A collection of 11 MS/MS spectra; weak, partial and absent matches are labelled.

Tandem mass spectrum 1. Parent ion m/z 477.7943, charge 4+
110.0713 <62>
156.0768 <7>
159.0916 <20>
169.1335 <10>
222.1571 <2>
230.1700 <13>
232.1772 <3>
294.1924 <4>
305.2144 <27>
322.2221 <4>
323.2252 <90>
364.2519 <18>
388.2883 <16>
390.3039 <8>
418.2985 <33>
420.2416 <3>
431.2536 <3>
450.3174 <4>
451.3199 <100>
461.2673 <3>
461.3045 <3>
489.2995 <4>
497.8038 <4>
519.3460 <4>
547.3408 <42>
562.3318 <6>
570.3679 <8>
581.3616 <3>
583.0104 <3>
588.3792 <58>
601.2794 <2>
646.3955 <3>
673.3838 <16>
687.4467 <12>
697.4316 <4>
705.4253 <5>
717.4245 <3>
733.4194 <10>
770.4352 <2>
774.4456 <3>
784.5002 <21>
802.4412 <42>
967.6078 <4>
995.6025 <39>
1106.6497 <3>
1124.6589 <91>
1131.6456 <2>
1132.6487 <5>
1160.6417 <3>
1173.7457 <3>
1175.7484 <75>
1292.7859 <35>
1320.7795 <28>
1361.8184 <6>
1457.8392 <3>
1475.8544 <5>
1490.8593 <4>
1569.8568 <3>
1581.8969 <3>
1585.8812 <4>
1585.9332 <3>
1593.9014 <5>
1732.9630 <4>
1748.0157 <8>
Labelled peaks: nothing assigned
Ranking: none found

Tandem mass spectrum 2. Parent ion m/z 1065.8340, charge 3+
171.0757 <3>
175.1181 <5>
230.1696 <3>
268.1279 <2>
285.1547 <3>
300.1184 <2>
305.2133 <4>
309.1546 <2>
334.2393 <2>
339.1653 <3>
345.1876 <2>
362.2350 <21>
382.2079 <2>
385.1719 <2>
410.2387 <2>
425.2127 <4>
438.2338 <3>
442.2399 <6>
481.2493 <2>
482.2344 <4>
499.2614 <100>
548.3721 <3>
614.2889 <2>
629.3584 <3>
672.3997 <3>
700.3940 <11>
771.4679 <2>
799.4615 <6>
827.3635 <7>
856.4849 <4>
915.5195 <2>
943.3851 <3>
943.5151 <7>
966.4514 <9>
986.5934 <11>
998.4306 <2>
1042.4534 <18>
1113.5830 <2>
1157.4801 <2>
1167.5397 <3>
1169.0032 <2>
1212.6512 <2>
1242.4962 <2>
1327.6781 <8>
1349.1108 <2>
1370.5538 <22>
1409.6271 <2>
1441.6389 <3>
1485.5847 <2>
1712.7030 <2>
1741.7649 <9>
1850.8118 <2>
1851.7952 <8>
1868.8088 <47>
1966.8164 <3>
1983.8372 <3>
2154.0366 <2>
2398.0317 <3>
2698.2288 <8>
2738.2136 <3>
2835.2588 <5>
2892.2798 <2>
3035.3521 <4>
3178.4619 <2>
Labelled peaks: nothing assigned
Ranking: no reliable match

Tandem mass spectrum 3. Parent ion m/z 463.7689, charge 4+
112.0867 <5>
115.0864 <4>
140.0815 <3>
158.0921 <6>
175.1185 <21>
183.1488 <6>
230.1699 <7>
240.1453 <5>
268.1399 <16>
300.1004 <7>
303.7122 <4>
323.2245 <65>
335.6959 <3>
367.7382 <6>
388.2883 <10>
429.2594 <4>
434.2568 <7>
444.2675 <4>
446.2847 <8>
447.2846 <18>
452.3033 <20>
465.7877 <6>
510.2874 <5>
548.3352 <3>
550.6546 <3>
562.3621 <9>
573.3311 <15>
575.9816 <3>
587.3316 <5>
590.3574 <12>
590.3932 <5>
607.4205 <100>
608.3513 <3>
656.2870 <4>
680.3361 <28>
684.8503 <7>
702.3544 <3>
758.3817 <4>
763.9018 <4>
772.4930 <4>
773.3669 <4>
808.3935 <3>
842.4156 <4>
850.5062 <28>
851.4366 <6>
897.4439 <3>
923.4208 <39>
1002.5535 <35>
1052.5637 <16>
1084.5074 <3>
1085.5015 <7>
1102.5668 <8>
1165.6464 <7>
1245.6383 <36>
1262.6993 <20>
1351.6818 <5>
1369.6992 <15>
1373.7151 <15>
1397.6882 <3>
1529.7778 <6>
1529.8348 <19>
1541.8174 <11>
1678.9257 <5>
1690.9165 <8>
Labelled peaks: nothing assigned
Ranking: no reliable match

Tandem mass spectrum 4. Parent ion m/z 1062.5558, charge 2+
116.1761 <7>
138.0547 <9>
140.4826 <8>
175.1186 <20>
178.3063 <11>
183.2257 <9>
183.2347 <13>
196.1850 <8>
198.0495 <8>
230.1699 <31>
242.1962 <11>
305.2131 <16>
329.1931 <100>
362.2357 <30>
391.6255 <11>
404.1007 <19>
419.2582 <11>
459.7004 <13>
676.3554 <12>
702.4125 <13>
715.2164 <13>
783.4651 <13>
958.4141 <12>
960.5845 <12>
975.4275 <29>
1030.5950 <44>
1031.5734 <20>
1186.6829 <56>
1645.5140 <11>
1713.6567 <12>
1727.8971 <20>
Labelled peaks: nothing assigned
Ranking: unknown

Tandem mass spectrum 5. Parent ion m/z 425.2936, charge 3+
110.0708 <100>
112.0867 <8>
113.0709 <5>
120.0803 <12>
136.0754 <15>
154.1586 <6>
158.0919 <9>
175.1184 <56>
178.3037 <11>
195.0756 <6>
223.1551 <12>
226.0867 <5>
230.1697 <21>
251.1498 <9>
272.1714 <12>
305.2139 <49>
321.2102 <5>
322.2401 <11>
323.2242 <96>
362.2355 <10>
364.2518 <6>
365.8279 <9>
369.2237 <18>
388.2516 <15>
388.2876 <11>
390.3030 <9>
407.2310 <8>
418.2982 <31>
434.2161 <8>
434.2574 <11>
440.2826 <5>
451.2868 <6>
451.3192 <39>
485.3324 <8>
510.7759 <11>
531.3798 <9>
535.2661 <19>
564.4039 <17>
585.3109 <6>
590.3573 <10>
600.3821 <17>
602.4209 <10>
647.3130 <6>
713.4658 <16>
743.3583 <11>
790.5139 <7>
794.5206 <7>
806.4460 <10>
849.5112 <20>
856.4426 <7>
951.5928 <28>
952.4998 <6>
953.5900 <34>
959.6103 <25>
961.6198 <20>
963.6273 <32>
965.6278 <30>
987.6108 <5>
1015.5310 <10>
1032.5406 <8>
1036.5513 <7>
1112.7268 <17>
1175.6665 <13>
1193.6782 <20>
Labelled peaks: nothing assigned
Ranking: no confident match

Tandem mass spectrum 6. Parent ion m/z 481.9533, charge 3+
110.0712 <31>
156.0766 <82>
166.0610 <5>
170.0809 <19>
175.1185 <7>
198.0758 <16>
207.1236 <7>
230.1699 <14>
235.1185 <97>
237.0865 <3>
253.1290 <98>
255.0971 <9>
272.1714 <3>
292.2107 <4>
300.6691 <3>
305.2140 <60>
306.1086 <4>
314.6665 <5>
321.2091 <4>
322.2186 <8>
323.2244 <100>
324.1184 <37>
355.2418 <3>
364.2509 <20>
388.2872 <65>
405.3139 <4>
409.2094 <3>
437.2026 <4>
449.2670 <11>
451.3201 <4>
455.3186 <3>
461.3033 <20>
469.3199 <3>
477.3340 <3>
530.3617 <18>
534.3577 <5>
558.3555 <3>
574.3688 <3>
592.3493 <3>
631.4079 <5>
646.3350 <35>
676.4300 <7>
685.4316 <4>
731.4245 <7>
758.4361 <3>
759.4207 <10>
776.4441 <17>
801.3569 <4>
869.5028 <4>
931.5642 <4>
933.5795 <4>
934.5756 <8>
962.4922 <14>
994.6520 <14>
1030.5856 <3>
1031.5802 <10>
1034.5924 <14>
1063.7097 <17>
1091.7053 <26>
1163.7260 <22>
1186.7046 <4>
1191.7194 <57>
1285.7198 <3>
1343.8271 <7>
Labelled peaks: nothing assigned
Ranking: no reliable match

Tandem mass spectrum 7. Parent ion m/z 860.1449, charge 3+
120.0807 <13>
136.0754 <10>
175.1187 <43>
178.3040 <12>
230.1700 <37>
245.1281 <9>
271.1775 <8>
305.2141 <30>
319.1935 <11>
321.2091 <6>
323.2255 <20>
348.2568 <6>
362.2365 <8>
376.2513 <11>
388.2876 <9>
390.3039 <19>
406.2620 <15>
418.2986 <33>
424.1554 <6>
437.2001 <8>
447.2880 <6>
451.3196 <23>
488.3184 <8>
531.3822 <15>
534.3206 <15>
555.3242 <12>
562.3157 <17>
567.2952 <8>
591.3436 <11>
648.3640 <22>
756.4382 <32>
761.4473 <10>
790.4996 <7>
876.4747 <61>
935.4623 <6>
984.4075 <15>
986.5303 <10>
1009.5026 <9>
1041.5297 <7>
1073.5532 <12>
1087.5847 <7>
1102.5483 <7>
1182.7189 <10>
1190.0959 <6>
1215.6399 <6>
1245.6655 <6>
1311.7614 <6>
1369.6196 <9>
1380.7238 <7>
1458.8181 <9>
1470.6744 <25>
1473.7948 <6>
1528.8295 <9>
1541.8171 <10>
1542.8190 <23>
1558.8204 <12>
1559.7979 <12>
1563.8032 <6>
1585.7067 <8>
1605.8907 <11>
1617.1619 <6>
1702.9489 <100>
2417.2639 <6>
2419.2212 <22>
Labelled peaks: nothing assigned
Ranking: unknown

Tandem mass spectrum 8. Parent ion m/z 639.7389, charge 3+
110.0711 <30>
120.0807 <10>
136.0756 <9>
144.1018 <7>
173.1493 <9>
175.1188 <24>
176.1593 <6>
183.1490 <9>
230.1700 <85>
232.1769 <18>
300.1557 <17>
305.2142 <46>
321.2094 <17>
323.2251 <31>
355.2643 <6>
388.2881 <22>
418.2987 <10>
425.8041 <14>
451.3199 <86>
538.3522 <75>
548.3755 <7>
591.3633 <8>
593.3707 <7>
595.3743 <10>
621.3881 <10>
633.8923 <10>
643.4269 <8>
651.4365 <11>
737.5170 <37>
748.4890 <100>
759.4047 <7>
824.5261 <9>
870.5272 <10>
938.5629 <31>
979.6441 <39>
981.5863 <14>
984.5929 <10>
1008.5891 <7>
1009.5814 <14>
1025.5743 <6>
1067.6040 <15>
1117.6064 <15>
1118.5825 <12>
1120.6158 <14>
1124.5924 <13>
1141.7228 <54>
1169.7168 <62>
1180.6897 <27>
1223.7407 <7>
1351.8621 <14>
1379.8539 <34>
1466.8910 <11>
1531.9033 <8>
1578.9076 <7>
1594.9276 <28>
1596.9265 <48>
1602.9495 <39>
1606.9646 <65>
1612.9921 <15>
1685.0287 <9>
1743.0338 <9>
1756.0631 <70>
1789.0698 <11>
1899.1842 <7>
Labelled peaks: nothing assigned
Ranking: no reliable match

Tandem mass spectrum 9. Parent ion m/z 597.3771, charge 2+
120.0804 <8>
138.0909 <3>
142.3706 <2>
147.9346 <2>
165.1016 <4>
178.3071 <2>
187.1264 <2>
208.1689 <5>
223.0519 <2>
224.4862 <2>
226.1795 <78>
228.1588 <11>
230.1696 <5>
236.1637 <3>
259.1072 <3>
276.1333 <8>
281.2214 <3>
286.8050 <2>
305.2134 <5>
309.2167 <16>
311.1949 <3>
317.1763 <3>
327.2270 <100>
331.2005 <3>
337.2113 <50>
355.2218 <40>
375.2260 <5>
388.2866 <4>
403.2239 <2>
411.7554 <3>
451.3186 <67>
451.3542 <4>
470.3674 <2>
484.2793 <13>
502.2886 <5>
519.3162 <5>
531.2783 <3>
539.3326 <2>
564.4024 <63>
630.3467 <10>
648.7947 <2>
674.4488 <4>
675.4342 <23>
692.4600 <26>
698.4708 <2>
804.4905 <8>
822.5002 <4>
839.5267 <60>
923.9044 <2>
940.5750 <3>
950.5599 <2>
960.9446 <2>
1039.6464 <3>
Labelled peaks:
451.3186: y1
564.4024: y2
531.2783: b4
630.3467: b5
120.0804: immonium F
305.2134: tag ion
Ranking:
1. (+42.01)-FEVLVLK(+304.21) (25%)

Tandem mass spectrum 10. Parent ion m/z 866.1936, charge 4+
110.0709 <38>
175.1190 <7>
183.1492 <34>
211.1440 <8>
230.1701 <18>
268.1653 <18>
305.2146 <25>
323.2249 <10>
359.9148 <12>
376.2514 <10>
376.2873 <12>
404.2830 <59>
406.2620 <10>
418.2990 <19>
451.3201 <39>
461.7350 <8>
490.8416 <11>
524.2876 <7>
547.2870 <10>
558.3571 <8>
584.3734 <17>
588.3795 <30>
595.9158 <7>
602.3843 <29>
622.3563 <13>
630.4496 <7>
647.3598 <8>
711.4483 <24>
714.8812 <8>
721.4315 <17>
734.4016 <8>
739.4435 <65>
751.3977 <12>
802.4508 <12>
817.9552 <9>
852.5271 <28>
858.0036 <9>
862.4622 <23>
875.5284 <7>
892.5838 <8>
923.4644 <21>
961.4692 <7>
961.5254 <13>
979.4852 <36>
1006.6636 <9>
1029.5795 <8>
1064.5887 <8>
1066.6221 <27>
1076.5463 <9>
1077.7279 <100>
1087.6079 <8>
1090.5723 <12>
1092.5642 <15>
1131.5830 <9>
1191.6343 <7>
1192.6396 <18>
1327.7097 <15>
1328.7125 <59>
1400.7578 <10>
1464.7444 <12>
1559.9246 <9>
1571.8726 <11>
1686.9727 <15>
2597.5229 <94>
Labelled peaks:
451.3201: y1
588.3795: y2
1087.6079: y6
404.2830: b1
602.3843: b3
739.4435: b4
852.5271: b5
1066.6221: b7
584.3734: b3-H2O
721.4315: b4-H2O
376.2873: a1
711.4483: a4
110.0709: immonium H
305.2146: tag ion
Ranking:
1. (+304.21)-VPTHIVDYSEAEQTEEELQEEIHK(+304.21) (90%)
Monoisotopic mass: 3460.7495 Da | Matched intensity: 34% | Residues the ladder does not order: P2-T3, V6-D7, Y8-L18, Q19-I22

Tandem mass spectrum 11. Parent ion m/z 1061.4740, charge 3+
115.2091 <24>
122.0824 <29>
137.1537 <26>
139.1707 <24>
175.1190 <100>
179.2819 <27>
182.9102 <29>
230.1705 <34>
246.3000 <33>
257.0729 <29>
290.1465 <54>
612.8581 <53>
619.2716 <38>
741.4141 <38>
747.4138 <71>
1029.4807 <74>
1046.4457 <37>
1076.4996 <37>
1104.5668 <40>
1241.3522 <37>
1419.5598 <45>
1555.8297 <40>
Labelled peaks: nothing assigned
Ranking: no confident match

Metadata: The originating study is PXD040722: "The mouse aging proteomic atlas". Sampled organism(s): Mus musculus. The sample was digested using trypsin. Instrument for these spectra: Orbitrap Fusion Lumos.